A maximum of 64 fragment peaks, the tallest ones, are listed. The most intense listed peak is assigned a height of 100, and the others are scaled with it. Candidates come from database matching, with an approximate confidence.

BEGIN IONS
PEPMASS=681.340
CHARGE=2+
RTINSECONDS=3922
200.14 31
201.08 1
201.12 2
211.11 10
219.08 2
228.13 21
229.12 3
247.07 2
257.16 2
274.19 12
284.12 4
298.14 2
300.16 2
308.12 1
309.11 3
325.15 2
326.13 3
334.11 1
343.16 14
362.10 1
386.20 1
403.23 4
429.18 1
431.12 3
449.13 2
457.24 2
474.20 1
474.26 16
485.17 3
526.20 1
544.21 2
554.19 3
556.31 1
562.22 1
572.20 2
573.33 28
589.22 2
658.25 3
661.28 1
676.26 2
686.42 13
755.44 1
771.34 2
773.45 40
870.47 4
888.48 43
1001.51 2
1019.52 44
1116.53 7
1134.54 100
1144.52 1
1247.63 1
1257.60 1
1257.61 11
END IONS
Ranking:
1) NLDMDSIVAEVR, probability 99%
Mods: none; Chemical formula: C56H96N16O21S; Theoretical neutral mass: 1360.6657 Da; Backbone bonds with an ion: 10 of 11; Residues the ladder does not order: V11-R12
Assigned peaks:
* 200.14 = a2
* 201.12 = internal-SI
* 211.11 = b2-NH3
* 219.08 = internal-DM-CO
* 228.13 = b2
* 247.07 = internal-DM
* 257.16 = y2-NH3
* 274.19 = y2
* 300.16 = internal-VAE
* 325.15 = b3-H2O
* 326.13 = b3-NH3
* 334.11 = internal-MDS
* 343.16 = b3
* 362.10 = internal-DMD
* 386.20 = y3-NH3
* 403.23 = y3
* 449.13 = internal-DMDS
* 457.24 = y4-NH3
* 474.20 = b4
* 474.26 = y4
* 556.31 = y5-NH3
* 572.20 = b5-NH3
* 573.33 = y5
* 589.22 = b5
* 658.25 = b6-H2O
* 676.26 = b6
* 686.42 = y6
* 755.44 = y7-H2O
* 771.34 = b7-H2O
* 773.45 = y7
* 870.47 = y8-H2O
* 888.48 = y8
* 1001.51 = y9-H2O
* 1019.52 = y9
* 1116.53 = y10-H2O
* 1134.54 = y10
* 1247.63 = y11

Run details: The sample under study is from Oncorhynchus mykiss. Recorded for this sample: material: posterior intestinal mucosa; treatment: Yersinia ruckeri biotype 2 (A7959-11) bath exposure; time: 3 days post exposure; extract: FASP tryptic digest. Enzyme used for proteolysis: trypsin. Run on TripleTOF 5600.